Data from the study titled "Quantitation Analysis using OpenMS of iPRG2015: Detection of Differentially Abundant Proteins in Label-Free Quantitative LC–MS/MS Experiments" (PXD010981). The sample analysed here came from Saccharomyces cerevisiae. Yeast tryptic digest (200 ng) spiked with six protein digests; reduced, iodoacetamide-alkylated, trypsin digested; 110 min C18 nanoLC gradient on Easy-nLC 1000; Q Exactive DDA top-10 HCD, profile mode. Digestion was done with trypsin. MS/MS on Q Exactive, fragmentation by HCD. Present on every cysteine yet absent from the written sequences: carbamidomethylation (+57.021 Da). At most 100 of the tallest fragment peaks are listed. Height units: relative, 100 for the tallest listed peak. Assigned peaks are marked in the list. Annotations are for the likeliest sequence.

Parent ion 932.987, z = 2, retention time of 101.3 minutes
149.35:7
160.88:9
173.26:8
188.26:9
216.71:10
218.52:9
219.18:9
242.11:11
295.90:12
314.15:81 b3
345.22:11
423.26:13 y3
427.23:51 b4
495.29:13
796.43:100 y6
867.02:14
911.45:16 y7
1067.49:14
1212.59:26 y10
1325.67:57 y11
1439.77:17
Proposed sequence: ANQLILSDVDPEFYLK
Confidence: 90%
Molecular formula: C86H133N19O27
Calculated mass: 1863.9618 Da
Matched intensity: 69%
Bonds covered: 7 of 15
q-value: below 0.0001
Source protein: DNA-directed RNA polymerase III subunit RPC2 (RET1, P22276)
Taxon: Saccharomyces cerevisiae
Neutral mass: 1863.959 Da
Order not fixed by the main ion series: A1-Q3, S7-V9, P11-F13, Y14-K16